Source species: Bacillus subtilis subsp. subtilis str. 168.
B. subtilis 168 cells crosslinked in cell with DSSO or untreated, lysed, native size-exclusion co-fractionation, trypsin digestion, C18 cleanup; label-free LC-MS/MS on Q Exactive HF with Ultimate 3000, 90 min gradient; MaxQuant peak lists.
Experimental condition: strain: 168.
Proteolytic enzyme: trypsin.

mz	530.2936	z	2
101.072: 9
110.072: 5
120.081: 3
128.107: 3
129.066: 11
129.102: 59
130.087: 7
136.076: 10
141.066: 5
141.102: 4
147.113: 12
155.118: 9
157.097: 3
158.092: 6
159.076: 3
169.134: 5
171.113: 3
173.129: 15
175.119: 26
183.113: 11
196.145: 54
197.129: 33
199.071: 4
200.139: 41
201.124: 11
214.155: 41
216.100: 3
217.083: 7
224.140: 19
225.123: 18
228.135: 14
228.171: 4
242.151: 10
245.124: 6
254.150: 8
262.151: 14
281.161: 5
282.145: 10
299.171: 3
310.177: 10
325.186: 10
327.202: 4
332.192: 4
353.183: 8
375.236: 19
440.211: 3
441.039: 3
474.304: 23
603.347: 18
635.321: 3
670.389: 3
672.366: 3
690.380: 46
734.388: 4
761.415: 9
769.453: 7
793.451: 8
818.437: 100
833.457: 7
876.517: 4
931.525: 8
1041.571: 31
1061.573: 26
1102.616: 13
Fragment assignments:
175.119  y1
262.151  y2
375.236  y3
474.304  y4
603.347  y5
690.380  y6
761.415  y7
818.437  y8
931.525  y9
242.151  b2
299.171  b3
158.092  y1-NH3
245.124  y2-NH3
672.366  y6-H2O
224.140  b2-H2O
225.123  b2-NH3
281.161  b3-H2O
282.145  b3-NH3
353.183  b4-NH3
440.211  b5-NH3
101.072  a1
214.155  a2
129.066  internal-GA
141.066  internal-AS-H2O
159.076  internal-AS
171.113  internal-LG
173.129  internal-IS-CO
183.113  internal-IS-H2O
199.071  internal-SE-H2O
201.124  internal-IS
216.100  internal-GAS
217.083  internal-SE
Suggested sequence: QLGASEVISR (secure, 99%)
Modifications: none | Chemical formula: C44H78N14O16 | Calculated monoisotopic mass: 1058.5720 Da | Cleavages seen: 9 of 9 | Organism: Bacillus subtilis | Neutral mass: 1058.573 Da